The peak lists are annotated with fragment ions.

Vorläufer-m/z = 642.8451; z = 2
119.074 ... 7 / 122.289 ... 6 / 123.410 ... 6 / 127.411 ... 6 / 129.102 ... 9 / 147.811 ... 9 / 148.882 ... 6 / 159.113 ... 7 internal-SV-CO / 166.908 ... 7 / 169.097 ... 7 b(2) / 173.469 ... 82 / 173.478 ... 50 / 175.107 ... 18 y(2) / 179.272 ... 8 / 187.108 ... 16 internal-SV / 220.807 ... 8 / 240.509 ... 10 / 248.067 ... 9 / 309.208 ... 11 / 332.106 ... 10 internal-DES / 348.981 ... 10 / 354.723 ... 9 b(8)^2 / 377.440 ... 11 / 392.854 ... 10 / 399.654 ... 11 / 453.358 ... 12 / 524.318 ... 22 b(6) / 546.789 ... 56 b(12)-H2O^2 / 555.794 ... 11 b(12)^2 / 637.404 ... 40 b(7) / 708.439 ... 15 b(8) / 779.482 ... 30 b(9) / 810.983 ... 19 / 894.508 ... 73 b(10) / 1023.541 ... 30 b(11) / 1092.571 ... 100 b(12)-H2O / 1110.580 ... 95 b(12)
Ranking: {"APGKGILAADESVG": 0.99}
Mods: none
Backbone bonds with an ion: 8 of 13
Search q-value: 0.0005
Measured neutral mass: 1283.676 Da

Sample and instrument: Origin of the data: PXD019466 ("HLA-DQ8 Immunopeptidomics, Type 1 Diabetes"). The sample comes from Homo sapiens. Peptides presented by HLA-DQ8 were immunopurified from one EBV-transformed B lymphoblastoid cell line to identify linear, spliced and modified peptides. The design is a single sample split into HPLC fractions, with no comparison between conditions. Sample details: material: B lymphoblastoid cells (EBV-transformed), HLA-DQ8 immunopurified peptides; extract: anti-HLA-DQ immunoaffinity, acid elution. Proteolytic digestion was not part of the sample preparation. Note that the instrument was Orbitrap Fusion.